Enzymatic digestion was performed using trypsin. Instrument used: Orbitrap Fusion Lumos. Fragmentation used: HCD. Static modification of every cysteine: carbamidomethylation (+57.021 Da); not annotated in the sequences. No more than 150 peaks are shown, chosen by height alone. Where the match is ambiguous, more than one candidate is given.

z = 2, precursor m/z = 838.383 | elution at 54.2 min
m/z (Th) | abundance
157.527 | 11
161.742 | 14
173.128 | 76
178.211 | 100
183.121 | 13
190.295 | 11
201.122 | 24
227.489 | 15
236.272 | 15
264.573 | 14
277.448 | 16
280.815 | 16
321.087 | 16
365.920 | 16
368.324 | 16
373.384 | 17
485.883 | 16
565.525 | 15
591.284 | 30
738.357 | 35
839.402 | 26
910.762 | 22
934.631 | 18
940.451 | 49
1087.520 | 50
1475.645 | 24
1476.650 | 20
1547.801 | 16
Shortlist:
* TVGDDTFTTFTWER, strong, 90%
PTMs: none; Calculated monoisotopic mass: 1674.7526 Da; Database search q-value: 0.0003; Observed mass: 1674.751 Da
Peak labels: 173.128 = a2, 201.122 = b2, 591.284 = y4, 738.357 = y5, 940.451 = y7, 1087.520 = y8, 1475.645 = y12, 1476.650 = y12 M+1